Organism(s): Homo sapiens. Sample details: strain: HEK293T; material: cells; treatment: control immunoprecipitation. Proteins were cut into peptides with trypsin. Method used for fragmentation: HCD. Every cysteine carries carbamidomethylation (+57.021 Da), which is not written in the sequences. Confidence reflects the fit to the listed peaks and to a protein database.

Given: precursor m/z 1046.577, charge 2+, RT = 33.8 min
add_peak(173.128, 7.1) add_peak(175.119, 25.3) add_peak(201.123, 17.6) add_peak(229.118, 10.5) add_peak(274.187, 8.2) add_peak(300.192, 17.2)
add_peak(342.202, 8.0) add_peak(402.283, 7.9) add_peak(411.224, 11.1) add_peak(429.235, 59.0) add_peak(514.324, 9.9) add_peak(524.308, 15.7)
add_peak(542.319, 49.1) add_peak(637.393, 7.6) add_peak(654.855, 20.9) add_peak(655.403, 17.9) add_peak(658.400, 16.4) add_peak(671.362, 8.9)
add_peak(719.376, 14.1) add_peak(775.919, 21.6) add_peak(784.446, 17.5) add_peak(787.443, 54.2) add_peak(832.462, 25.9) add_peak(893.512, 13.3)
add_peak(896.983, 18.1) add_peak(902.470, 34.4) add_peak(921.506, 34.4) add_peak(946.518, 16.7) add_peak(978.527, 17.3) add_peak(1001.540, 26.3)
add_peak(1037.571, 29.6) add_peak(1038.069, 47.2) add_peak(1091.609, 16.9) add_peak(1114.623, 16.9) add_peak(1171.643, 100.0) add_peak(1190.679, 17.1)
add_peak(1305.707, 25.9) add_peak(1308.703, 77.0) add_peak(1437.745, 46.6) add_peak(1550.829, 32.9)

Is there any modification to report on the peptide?
No modification to report.

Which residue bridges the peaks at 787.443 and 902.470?
The difference is 115.027, which corresponds to aspartate (D), residue mass 115.027.

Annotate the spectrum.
{"y10": 1171.643, "y11": 1308.703, "b4": 429.235, "y6": 787.443, "b5": 542.319, "precursor-NH3^2": 1038.069, "y12": 1437.745, "y7": 902.470, "b8": 921.506, "y13": 1550.829, "precursor-H2O^2": 1037.571, "y8": 1001.540, "y14^2": 832.462, "b12": 1305.707, "y1": 175.119, "y13^2": 775.919, "y11^2": 654.855, "y15^2": 896.983, "b6": 655.403, "b2": 201.123, "b7": 784.446, "b9": 978.527, "b3": 300.192, "b11": 1190.679, "y9": 1114.623, "b10": 1091.609, "y16^2": 946.518, "y5": 658.400, "b5-H2O": 524.308, "y12^2": 719.376, "a8": 893.512, "b4-H2O": 411.224, "internal-VE": 229.118, "a5": 514.324, "y2": 274.187, "internal-LVE": 342.202, "y3": 402.283, "b6-H2O": 637.393, "a2": 173.128}

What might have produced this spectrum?
SLVEIIEHGLVDEQQKVR
Probability: 99%

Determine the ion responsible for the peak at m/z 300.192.
Ion: b3. m/z: 300.192. Corresponds to the first 3 residues (SLV), charge 1+.

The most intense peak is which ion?
The ion y10 accounts for m/z 1171.643: the last 10 residues (GLVDEQQKVR), charge 1+.

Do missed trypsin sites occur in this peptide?
1; cleavage was missed after K16.

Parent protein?
Splicing factor 3B subunit 1 (SF3B1, O75533), residues 685 to 702.